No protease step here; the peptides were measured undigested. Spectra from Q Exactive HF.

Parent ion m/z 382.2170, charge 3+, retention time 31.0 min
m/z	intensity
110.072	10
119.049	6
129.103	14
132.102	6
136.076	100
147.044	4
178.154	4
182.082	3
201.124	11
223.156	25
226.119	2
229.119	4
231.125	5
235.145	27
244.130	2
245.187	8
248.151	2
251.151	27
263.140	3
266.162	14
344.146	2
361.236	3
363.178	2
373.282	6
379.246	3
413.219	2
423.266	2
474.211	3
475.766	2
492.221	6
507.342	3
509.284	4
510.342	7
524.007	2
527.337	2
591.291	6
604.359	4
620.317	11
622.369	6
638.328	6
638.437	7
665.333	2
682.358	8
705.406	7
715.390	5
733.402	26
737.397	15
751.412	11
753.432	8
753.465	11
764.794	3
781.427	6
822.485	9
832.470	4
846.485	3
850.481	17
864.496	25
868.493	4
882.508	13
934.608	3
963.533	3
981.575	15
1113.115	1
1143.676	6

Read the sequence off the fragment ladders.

The precursor, m/z 382.2170 with charge state 3+, has neutral mass 1143.629 Da.

Start at 19.018 (water plus a proton) and follow the y series from the C-terminus:
y1 132.102: +113.084 = L/I
y2 245.187: +113.085 = L/I
y3 373.282: +128.095 = K
y4 510.342: +137.060 = H
y5 638.437: +128.095 = K
y6 753.465: +115.028 = D
y7 882.508: +129.043 = E
y8 981.575: +99.067 = V
MH+ exceeds the last y ion by 163.06, corresponding to Y

The peptide comes out as YVEDKHKIL, calculated mass 1143.629 Da. The steps do not tell L from I, so the letters chosen there are not shown by the ladders.

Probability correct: 99%
Matched peaks: 110.072 (immonium H), 132.102 (y1), 136.076 (immonium Y), 201.124 (VE-CO internal), 229.119 (VE internal), 235.145 (a2), 244.130 (DK internal), 245.187 (y2), 263.140 (b2), 266.162 (KH internal), 344.146 (VED internal), 373.282 (y3), 379.246 (HKI internal), 507.342 (KHKI internal), 509.284 (DKHK internal), 510.342 (y4), 638.437 (y5), 753.465 (y6), 864.496 (y7-H2O), 882.508 (y7), 981.575 (y8)